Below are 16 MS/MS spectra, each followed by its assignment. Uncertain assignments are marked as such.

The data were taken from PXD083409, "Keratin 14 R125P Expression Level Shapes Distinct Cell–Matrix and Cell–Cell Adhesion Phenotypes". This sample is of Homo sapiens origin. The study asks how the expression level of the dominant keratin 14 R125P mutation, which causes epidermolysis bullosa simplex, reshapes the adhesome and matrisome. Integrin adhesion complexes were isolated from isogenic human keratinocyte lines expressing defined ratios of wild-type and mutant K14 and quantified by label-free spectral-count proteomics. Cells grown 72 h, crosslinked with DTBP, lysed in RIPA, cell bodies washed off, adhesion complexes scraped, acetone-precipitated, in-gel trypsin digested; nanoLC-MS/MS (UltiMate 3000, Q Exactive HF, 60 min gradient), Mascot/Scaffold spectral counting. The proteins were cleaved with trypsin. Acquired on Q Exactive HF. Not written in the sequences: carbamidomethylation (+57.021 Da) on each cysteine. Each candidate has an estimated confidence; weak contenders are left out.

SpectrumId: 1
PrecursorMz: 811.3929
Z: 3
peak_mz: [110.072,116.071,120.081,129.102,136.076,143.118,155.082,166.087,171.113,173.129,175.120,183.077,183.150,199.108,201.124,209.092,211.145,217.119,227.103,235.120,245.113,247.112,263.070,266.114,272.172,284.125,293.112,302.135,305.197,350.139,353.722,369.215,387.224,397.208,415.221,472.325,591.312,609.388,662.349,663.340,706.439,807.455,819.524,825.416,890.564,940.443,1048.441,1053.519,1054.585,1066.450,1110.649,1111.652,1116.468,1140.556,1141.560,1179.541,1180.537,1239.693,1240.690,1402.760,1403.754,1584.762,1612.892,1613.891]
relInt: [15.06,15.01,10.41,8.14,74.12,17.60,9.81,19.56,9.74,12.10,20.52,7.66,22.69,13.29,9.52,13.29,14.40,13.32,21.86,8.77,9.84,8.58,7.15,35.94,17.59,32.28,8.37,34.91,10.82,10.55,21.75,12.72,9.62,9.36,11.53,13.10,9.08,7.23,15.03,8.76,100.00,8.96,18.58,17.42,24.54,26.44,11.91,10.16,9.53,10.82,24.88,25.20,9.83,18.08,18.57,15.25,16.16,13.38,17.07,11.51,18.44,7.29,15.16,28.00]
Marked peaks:
136.076  immonium Y
940.443  y_8
175.120  y_1
1141.560  y_10+i
1140.556  y_10
825.416  y_7
1180.537  b_14+i
1179.541  b_14
662.349  y_6
1048.441  b_13-H2O
1066.450  b_13
350.139  int DYA
1053.519  y_9
155.082  b_2
591.312  y_5
Top candidate: GPP[+15.9949]GPP[+15.9949]GASGDGSLLSLDYAELSSR
Confidence: less likely
Lower-ranked matches: none close

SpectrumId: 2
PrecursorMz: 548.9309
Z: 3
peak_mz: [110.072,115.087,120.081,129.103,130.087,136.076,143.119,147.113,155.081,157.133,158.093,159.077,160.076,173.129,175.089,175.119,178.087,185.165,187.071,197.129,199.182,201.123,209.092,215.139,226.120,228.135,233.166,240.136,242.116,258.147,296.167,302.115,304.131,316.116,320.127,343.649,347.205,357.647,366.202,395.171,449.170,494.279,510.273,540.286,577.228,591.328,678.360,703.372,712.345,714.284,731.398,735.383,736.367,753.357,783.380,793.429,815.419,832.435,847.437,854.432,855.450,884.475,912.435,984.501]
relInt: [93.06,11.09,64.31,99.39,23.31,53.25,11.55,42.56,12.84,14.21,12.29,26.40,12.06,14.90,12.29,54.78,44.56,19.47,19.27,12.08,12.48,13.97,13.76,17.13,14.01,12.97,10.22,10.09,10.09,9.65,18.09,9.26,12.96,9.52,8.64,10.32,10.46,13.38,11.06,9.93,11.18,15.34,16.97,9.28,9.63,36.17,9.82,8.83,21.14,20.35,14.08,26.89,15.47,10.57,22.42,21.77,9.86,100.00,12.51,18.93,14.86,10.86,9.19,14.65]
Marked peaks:
832.435  y_8
110.072  immonium H
120.081  immonium F
175.119  y_1
136.076  immonium Y
178.087  a_1
591.328  y_5
735.383  y_7
714.284  b_5
296.167  y_5^2
494.279  y_4
357.647  b_5^2
155.081  int PG
158.093  y_1-NH3
197.129  int VP
449.170  b_3
347.205  y_3
242.116  int PGS
395.171  int EQH
678.360  y_6
577.228  b_4
302.115  b_2-H2O
320.127  b_2
Top candidate: [+42.0106]-YNEQHVPGSPFTAR
Confidence: highly likely
Lower-ranked matches: none close
Modified residues: acetylation on the N-terminus
Theoretical neutral mass: 1643.7692 Da
Species: Homo sapiens
Stretches of unproven order: Y1-N2, T12-A13

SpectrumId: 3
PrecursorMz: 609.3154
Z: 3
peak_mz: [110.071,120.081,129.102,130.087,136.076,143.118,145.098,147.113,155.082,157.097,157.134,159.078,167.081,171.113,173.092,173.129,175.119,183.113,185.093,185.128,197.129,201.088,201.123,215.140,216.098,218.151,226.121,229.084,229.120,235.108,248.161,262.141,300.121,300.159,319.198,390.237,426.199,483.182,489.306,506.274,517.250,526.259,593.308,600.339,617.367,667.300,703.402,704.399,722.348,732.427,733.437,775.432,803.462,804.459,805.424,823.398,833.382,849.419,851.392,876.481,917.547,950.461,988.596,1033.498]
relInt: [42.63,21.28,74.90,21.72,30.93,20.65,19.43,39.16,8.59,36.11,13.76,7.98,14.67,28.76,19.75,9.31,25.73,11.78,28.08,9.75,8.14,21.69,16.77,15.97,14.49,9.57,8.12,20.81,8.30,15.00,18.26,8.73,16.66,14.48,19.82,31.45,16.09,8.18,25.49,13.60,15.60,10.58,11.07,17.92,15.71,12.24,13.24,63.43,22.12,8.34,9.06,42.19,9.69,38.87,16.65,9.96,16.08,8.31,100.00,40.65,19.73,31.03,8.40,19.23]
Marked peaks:
851.392  b_8
129.102  y_1-H2O
704.399  y_7
110.071  immonium H
775.432  y_8
876.481  y_9
147.113  y_1
157.097  a_2
390.237  y_4
950.461  b_9
171.113  int VA
185.093  b_2
489.306  y_5
722.348  b_7
130.087  y_1-NH3
143.118  int VA-CO
319.198  y_3
173.092  int TA
145.098  int TA-CO
1033.498  b_10-H2O
248.161  y_2
600.339  y_6-NH3
201.123  int VT
426.199  b_8^2
833.382  b_8-H2O
617.367  y_6
517.250  b_10-H2O^2
167.081  b_2-H2O
216.098  int SQ
157.134  int AL-CO
506.274  b_5
183.113  int VT-H2O
593.308  b_6
526.259  b_10^2
823.398  a_8
185.128  int AL
173.129  int VT-CO
155.082  int TA-H2O
229.120  int EV
483.182  int HSEE
159.078  int AS
Top candidate: [+42.0106]-AALAHSEEVTASQVAATK
Confidence: more likely than not
Lower-ranked matches: none close

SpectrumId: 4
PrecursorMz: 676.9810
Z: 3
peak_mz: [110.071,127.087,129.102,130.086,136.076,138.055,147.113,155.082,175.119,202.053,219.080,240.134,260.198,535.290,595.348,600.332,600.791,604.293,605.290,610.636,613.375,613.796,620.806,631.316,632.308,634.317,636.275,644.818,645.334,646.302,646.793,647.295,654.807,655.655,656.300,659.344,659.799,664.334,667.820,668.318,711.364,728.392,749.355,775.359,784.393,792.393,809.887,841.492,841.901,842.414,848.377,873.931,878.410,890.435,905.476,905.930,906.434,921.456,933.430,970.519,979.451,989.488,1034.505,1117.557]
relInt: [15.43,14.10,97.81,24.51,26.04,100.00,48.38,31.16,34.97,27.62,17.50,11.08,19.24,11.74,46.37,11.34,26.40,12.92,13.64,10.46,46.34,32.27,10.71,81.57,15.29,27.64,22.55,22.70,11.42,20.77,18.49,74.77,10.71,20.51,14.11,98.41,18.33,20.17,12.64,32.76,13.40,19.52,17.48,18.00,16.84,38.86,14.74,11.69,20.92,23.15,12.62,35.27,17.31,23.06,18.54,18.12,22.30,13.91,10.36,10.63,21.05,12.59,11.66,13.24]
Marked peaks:
129.102  y_1-H2O
147.113  y_1
155.082  b_2-CH4SO
130.086  y_1-NH3
906.434  y_14^2+i
979.451  y_15^2
260.198  y_2
905.930  y_14^2
775.359  y_12-H2O^2
219.080  b_2
604.293  y_14^3
848.377  b_7
Top candidate: AM[+15.9949]KDEEKMELQEM[+31.9898]QLK
Confidence: less likely
Lower-ranked matches: AM[+15.9949]KDEEKMEIQEM[+31.9898]QLK (less likely)

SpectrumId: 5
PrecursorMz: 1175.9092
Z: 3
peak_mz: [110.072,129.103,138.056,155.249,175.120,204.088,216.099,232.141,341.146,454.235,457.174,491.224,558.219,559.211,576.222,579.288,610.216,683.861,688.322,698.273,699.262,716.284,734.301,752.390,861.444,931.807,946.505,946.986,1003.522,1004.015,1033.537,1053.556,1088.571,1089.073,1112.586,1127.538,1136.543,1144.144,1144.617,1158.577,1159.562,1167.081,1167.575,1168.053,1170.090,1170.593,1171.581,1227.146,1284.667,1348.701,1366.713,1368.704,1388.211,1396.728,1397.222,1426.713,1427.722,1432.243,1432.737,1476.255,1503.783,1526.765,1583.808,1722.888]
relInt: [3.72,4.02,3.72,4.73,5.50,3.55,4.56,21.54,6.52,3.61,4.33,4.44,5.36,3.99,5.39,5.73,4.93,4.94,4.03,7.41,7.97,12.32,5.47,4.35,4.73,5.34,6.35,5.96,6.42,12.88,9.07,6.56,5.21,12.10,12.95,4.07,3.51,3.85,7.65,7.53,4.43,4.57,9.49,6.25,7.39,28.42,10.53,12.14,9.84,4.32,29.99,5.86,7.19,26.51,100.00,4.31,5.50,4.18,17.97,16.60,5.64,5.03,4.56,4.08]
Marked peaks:
1397.222  y_27^2
1366.713  y_14
1170.593  y_12
232.141  y_2
1432.737  y_28^2
1476.255  y_29^2
1004.015  y_20^2
716.284  b_8-NH3
1227.146  y_24^2
1089.073  y_22^2
1284.667  y_25^2
1033.537  y_11
1388.211  y_27-H2O^2
1053.556  y_21^2
341.146  int PQD
946.505  y_19^2
1503.783  y_15
175.120  y_1
558.219  b_6-NH3
1526.765  y_30^2
683.861  y_14^2
861.444  y_17^2
216.099  int TN
1583.808  y_31^2
491.224  y_5
752.390  y_15^2
457.174  b_5-NH3
1348.701  y_26^2
110.072  immonium H
454.235  int PQDI
Top candidate: SNGTNTSAPQDIYAVN[+0.9840]GIAFHPVHGTLATVGSDGR
Confidence: highly likely
Lower-ranked matches: none close
Modified residues: deamidation on N16
Theoretical neutral mass: 3524.6920 Da
Species: Homo sapiens
Stretches of unproven order: S1-T4, I12-Y13, G17-I18, A19-F20, P22-V23, G25-V30, G31-D33

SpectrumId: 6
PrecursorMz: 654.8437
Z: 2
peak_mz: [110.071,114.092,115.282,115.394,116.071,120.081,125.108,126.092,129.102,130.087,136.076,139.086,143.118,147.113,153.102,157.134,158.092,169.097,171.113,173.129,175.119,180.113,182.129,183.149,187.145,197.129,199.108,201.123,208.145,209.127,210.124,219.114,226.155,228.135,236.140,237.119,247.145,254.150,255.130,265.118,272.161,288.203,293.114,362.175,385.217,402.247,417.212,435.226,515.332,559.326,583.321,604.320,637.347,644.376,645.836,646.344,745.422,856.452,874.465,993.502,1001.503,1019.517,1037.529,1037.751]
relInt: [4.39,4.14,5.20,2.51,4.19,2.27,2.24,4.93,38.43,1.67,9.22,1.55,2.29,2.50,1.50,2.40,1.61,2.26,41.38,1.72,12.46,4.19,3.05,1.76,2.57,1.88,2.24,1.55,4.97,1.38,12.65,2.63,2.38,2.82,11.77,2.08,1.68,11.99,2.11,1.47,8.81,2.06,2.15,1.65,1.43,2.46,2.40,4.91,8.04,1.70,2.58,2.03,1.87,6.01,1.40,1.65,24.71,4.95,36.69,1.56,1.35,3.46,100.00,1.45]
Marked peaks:
1037.529  y_8
874.465  y_7
745.422  y_6
175.119  y_1
254.150  b_2-H2O
136.076  immonium Y
272.161  b_2
515.332  y_4
644.376  y_5
856.452  y_7-H2O
435.226  b_3
116.071  a_1
1019.517  y_8-H2O
228.135  int LN
583.321  y_9^2
402.247  y_3
417.212  b_3-H2O
293.114  int YE
288.203  y_2
646.344  p-H2O^2+i
158.092  y_1-NH3
265.118  int YE-CO
385.217  y_3-NH3
645.836  p-H2O^2
Top candidate: [+42.0106]-TKYETELNLR
Confidence: highly likely
Lower-ranked matches: none close
Modified residues: acetylation on the N-terminus
Theoretical neutral mass: 1307.6721 Da
Species: Homo sapiens
Stretches of unproven order: none

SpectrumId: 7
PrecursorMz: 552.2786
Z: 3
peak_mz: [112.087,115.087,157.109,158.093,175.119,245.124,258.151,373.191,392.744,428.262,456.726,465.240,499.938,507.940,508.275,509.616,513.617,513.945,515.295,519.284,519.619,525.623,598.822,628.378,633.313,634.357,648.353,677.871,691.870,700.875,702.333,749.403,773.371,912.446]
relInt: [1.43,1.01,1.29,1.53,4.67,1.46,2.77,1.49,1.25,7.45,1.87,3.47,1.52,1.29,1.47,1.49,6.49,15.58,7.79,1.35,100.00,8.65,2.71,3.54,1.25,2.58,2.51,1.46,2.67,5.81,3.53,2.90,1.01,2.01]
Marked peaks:
519.619  p-H3PO4^3
515.295  y_5
428.262  y_8^2
700.875  y_14-H3PO4^2
175.119  y_1
628.378  y_6
702.333  b_7-H3PO4
465.240  b_9-H3PO4^2
258.151  y_5^2
598.822  b_12-H3PO4^2
691.870  b_14-H3PO4^2
648.353  b_13-H3PO4^2
158.093  y_1-NH3
245.124  y_2-NH3
112.087  immonium R-NH3
157.109  y_1-H2O
392.744  y_7^2
633.313  b_6
773.371  b_8-H3PO4
Top candidate: RGFSANS[+79.9663]ARLPGVSR
Confidence: highly likely
Lower-ranked matches: none close
Modified residues: phosphorylation on S7
Theoretical neutral mass: 1653.8101 Da
Stretches of unproven order: R1-N6, P11-S14

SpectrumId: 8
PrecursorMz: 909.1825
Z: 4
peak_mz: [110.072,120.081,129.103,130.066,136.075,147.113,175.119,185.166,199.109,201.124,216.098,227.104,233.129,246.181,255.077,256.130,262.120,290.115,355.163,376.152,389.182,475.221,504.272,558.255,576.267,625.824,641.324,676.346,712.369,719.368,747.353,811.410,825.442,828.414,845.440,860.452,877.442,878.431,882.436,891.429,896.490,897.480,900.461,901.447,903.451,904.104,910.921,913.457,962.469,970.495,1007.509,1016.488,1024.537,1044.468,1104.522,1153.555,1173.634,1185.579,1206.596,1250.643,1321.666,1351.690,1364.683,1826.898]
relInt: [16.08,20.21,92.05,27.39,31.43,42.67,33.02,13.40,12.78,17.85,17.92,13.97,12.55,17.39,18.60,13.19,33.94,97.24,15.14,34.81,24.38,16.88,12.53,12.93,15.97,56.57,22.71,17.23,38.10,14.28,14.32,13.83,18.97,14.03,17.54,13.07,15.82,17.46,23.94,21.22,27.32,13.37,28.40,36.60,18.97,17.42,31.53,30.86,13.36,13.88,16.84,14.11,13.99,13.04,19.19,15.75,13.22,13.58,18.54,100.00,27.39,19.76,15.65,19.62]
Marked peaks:
1250.643  y_11
290.115  b_2
129.103  y_1-H2O
625.824  y_11^2
147.113  y_1
712.369  y_6
376.152  int PYD
262.120  a_2
136.075  immonium Y
913.457  y_16^2
896.490  y_8
389.182  b_3
641.324  y_5
1351.690  y_12
825.442  y_7
216.098  int SQ
201.124  int VT
246.181  y_2
676.346  y_12^2
475.221  int PYDV
1007.509  y_9-NH3
110.072  immonium H
576.267  int PYDVT
355.163  int PEQ
1024.537  y_9
227.104  int PE
199.109  int TP
504.272  y_4
Top candidate: SW[+15.9949]VNQM[+15.9949]ESQTGEASKLPYDVTPEQALAHEEVK
Confidence: about even
Lower-ranked matches: none close

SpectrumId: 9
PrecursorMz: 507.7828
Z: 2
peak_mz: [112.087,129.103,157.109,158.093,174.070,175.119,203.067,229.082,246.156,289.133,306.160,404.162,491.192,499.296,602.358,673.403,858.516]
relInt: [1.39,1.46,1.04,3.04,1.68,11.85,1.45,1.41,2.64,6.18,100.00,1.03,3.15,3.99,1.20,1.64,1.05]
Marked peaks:
175.119  y_1
158.093  y_1-NH3
246.156  y_2
673.403  y_6
229.082  b_2
112.087  immonium R-NH3
602.358  y_5
157.109  y_1-H2O
Top candidate: [+42.0106]-GELALKDAR
Confidence: highly likely
Lower-ranked matches: none close
Modified residues: acetylation on the N-terminus
Theoretical neutral mass: 1013.5506 Da
Stretches of unproven order: G1-E2, L5-D7

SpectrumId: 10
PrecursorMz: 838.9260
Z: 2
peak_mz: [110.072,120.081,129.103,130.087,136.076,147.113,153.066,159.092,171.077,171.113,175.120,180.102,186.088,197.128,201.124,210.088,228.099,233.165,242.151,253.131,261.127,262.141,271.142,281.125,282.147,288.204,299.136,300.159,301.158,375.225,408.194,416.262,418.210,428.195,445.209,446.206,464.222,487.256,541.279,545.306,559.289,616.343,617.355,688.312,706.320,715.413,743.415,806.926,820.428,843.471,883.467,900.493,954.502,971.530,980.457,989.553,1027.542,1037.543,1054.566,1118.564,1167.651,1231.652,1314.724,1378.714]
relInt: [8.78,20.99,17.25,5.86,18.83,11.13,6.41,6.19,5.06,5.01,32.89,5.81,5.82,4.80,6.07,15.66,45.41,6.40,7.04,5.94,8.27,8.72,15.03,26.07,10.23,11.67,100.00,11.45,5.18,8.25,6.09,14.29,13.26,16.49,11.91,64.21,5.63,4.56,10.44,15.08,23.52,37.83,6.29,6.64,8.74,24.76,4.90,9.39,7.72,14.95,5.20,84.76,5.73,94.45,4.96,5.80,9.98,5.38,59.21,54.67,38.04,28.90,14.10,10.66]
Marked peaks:
299.136  b_4
971.530  y_9
900.493  y_8
446.206  b_5
1054.566  y_10-CH4SO
1118.564  y_10
228.099  b_3
1167.651  y_11-CH4SO
616.343  y_5
175.120  y_1
1231.652  y_11
281.125  b_4-H2O
715.413  y_6
559.289  b_6
120.081  immonium F
428.195  b_5-H2O
210.088  b_3-H2O
545.306  y_4
271.142  a_4
843.471  y_7
416.262  y_3
1314.724  y_12-CH4SO
418.210  a_5
288.204  y_2
300.159  int VAE
1378.714  y_12
541.279  b_6-H2O
282.147  int VAE-H2O
806.926  p-CH4SO^2
706.320  b_7
261.127  int LM[+15.9949]
242.151  int QL
688.312  b_7-H2O
153.066  b_2-H2O
408.194  int FLM[+15.9949]
186.088  int GQ
954.502  y_9-NH3
883.467  y_8-NH3
171.077  b_2
171.113  int VA
Top candidate: [+42.0106]-AGGAFLM[+15.9949]AGQVAEQLR
Confidence: more likely than not
Lower-ranked matches: none close

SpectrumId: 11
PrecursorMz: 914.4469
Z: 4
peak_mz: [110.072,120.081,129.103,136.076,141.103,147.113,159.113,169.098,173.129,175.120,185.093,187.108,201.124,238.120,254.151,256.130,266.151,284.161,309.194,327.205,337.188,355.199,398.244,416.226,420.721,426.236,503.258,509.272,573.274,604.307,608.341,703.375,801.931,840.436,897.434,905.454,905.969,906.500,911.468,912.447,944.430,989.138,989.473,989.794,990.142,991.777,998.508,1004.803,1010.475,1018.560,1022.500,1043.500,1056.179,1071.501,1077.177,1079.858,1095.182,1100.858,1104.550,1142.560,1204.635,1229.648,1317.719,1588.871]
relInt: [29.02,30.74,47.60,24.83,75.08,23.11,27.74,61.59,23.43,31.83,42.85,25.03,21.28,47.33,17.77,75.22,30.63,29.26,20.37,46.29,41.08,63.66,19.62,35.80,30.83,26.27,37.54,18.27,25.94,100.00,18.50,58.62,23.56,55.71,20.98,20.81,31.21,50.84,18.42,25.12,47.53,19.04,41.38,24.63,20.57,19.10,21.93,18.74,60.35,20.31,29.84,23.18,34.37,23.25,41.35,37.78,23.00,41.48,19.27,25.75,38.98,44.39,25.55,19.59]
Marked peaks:
604.307  y_6
256.130  b_3
141.103  a_2
355.199  b_4
169.098  b_2
1010.475  y_28^3
703.375  y_7
840.436  y_8
944.430  y_18^2
238.120  b_3-H2O
327.205  a_4
185.093  int PS
1100.858  y_31^3
337.188  b_4-H2O
503.258  y_5
416.226  y_4
175.120  y_1
420.721  y_8^2
266.151  int PSV-H2O
284.161  int PSV
110.072  immonium H
159.113  int SV-CO
426.236  b_5
573.274  y_11^2
187.108  int SV
173.129  int TV-CO
1043.500  y_29^3
998.508  y_10
201.124  int TV
608.341  b_7-H2O
509.272  b_6-H2O
Top candidate: APSVATVGS[+27.9949]ICDLNLKIPEINSSDM[+15.9949]SAHVTSPSGR
Confidence: about even
Lower-ranked matches: APSVATVGSICDLNLK[+27.9949]IPEINSSDM[+15.9949]SAHVTSPSGR (less likely)

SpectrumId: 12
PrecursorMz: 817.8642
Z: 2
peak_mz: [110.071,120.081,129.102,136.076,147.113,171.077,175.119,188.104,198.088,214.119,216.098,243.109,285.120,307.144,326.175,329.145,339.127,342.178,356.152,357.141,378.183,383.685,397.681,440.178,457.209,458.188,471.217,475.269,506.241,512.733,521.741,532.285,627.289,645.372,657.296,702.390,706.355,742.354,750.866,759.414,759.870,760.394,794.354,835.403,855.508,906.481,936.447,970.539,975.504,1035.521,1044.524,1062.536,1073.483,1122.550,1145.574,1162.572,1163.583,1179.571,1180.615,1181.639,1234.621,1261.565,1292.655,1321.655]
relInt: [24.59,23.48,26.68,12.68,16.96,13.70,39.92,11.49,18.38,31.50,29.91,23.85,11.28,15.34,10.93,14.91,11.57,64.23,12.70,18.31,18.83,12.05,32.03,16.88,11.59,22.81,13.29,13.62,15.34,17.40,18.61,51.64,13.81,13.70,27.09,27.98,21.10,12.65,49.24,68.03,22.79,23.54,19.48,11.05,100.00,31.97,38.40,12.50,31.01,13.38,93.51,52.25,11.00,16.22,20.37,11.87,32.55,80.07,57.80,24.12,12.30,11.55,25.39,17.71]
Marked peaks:
759.414  y_9
1062.536  y_12-H3PO4
532.285  y_6
175.119  y_1
1163.583  y_13-H3PO4
906.481  y_10
975.504  y_11-H3PO4
216.098  b_2
702.390  y_8
120.081  immonium F
458.188  b_5-NH3
198.088  b_2-H2O
357.141  b_4-NH3
1321.655  y_15-H3PO4
645.372  y_7
475.269  y_5
1234.621  y_14-H3PO4
457.209  b_5-H2O
1261.565  y_13
188.104  a_2
285.120  b_3-H2O
1073.483  y_11
Top candidate: QSSATSS[+79.9663]FGGLGGGSVR
Confidence: almost certain
Lower-ranked matches: none close
Modified residues: phosphorylation on S7
Theoretical neutral mass: 1633.7097 Da
Species: Homo sapiens
Stretches of unproven order: Q1-S2, S3-A4, T5-S6, G13-V16

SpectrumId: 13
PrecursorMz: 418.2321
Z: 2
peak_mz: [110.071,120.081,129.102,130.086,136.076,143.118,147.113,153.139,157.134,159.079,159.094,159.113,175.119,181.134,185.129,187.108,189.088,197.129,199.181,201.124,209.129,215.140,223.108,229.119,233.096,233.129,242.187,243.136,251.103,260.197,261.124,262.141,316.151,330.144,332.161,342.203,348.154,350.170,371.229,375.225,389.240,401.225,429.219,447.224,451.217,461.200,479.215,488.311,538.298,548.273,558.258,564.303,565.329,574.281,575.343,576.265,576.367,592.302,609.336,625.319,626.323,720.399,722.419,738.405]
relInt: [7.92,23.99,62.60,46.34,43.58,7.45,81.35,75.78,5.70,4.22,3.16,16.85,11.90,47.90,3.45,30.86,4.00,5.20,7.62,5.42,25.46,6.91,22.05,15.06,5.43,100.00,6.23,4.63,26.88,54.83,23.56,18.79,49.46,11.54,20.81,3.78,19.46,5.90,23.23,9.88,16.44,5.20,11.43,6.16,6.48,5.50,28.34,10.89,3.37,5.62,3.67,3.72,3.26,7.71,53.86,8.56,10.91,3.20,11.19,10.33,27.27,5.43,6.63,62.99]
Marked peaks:
233.129  a_2
147.113  y_1
738.405  y_6
129.102  y_1-H2O
260.197  y_2
575.343  y_5
316.151  int SVE
130.086  y_1-NH3
136.076  immonium Y
187.108  int SV
479.215  int YSVE
251.103  int YS
261.124  b_2
371.229  y_3-H2O
223.108  int YS-CO
332.161  int YSV-H2O
348.154  b_3
159.113  int SV-CO
389.240  y_3
229.119  int VE
330.144  b_3-H2O
488.311  y_4
576.265  b_5
215.140  int EI-CO
242.187  y_2-H2O
447.224  b_4
350.170  int YSV
548.273  a_5
720.399  y_6-H2O
201.124  int VE-CO
243.136  int EI
342.203  int VEI
558.258  b_5-H2O
Top candidate: PYSVEIK
Confidence: almost certain
Lower-ranked matches: none close
Modified residues: none
Theoretical neutral mass: 834.4487 Da
Species: Homo sapiens
Stretches of unproven order: none

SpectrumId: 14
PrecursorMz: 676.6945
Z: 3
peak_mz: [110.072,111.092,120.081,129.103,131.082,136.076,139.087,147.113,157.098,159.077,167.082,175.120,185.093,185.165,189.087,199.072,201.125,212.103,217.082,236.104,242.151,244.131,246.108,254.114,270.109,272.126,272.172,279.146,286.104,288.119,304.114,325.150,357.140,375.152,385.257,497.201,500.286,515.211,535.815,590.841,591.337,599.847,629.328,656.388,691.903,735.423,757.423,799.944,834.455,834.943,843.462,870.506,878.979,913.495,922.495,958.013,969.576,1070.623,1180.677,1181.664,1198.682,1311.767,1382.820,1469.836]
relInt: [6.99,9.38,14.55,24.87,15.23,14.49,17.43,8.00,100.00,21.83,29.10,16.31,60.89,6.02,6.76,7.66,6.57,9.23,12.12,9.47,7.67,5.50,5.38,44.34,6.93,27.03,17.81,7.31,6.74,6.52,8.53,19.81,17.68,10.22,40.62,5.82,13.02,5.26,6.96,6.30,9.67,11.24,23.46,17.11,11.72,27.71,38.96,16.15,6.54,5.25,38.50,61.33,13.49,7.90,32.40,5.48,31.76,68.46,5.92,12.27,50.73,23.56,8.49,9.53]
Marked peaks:
157.098  a_2
1070.623  y_9
870.506  y_7
185.093  b_2
1198.682  y_10
254.114  b_3-H2O
385.257  y_3
757.423  y_6
843.462  y_15^2
922.495  y_17^2
969.576  y_8
167.082  b_2-H2O
735.423  y_13^2
272.126  b_3
1311.767  y_11
629.328  y_5
159.077  int AS
325.150  b_4-H2O
272.172  y_2
656.388  y_11^2
175.120  y_1
799.944  y_14^2
131.082  int AS-CO
878.979  y_16^2
500.286  y_4
1181.664  y_10-NH3
217.082  int SE
691.903  y_12^2
599.847  y_10^2
375.152  int SASE
591.337  y_10-NH3^2
1469.836  y_13
304.114  int SES
913.495  y_17-H2O^2
242.151  int LQ
199.072  int SE-H2O
535.815  y_9^2
270.109  int ASE-H2O
189.087  int SE-CO
286.104  int SES-H2O
201.125  int TV
834.455  y_15-H2O^2
288.119  int ASE
590.841  y_10-H2O^2
1180.677  y_10-H2O
244.131  a_3
958.013  y_18^2
246.108  int SAS
834.943  y_15-NH3^2
Top candidate: [+42.0106]-AASASESALQTVIKEDLPR
Confidence: highly likely
Lower-ranked matches: none close
Modified residues: acetylation on the N-terminus
Theoretical neutral mass: 2027.0535 Da
Species: Homo sapiens
Stretches of unproven order: none

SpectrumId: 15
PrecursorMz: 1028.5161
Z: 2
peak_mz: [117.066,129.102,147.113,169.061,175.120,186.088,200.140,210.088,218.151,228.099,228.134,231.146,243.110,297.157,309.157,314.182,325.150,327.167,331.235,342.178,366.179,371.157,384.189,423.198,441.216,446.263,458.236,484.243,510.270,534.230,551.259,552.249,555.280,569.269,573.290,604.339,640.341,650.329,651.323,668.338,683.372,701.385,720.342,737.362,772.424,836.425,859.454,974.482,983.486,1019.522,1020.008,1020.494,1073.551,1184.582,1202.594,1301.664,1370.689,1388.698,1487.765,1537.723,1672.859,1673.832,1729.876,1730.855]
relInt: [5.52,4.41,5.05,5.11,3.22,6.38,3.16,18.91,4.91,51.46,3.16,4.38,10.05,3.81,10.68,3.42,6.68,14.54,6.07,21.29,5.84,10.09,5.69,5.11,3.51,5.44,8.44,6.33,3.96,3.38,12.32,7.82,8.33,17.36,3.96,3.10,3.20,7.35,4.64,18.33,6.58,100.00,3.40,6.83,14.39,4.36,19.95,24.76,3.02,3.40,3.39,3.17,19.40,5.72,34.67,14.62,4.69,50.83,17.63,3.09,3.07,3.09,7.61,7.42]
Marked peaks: -
Top candidate: no peptide assigned

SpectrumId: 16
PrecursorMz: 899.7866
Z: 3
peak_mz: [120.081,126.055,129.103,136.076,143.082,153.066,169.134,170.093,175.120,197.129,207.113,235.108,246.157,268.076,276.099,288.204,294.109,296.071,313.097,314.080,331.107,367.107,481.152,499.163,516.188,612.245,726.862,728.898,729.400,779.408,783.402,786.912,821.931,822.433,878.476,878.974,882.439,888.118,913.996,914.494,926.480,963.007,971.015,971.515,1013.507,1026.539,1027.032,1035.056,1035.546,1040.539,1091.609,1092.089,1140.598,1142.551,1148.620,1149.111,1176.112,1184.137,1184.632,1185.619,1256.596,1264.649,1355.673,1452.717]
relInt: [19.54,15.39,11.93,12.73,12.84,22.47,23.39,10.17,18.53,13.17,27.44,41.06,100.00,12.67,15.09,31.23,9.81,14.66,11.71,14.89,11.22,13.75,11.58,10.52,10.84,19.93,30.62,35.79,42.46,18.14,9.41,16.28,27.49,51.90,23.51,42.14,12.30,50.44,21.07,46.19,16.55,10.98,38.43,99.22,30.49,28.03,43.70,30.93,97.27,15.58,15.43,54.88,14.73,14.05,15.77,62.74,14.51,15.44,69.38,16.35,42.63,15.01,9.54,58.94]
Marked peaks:
246.157  y_2
822.433  y_15^2+i
1027.032  y_19-NH3^2+i
729.400  y_13^2+i
878.974  y_16^2+i
971.015  y_18^2
728.898  y_13^2
1035.056  y_19^2
1026.539  y_19-NH3^2
821.931  y_15^2
878.476  y_16^2
913.996  y_17^2
612.245  b_5-NH3
175.120  y_1
1148.620  y_21^2
1184.137  y_22^2
314.080  b_2-NH3
143.082  a_1
313.097  b_2-H2O
331.107  b_2
516.188  b_4
499.163  b_4-NH3
Top candidate: [+42.0106]-QCANLQNAIADAEQRGELALKDAR
Confidence: less likely
Lower-ranked matches: none close